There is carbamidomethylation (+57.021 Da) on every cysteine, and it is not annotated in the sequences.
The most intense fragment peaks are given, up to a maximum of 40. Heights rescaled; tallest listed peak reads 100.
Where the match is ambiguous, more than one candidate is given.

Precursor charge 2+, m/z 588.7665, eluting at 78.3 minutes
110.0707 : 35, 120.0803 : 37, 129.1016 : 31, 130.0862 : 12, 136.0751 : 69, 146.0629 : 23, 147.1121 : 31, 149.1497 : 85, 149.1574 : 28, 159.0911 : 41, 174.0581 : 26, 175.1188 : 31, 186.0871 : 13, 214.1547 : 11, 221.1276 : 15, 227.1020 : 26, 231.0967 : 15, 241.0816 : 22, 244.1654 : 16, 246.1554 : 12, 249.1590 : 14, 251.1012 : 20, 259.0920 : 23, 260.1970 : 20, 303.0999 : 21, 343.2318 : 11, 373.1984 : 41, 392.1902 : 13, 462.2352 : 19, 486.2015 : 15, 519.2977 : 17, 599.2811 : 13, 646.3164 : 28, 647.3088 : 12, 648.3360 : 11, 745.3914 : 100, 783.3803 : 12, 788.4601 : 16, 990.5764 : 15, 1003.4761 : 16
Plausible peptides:
* (ac)-MEEPEMQLK: very strong, 99%
Mods: acetylation on the N-terminus; Molecular formula: C49H81N11O18S2; Share of listed intensity explained: 37%; Bond coverage: 7 of 8; Source protein: BLOC-1-related complex subunit 8 (BORCS8, Q96FH0); Location: 1-9; Organism: Homo sapiens
Peak identities: 745.3914 is y6; 373.1984 is y6(2+); 129.1016 is y1-H2O; 147.1121 is y1; 174.0581 is b1; 146.0629 is a1; 303.0999 is b2; 260.1970 is y2; 519.2977 is y4; 1003.4761 is y8; 486.2015 is internal PEMQ; 599.2811 is internal PEMQL; 130.0862 is y1-NH3; 648.3360 is y5

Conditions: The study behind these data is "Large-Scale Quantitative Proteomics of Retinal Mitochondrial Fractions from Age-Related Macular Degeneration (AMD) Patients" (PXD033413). Source organism: Homo sapiens. Conditions of this sample: material: retinal pigment epithelium, organelle-enriched fraction; clinical group: early AMD (Minnesota Grading System stage 2). The digestion used trypsin. Spectra were acquired on Orbitrap Fusion Lumos.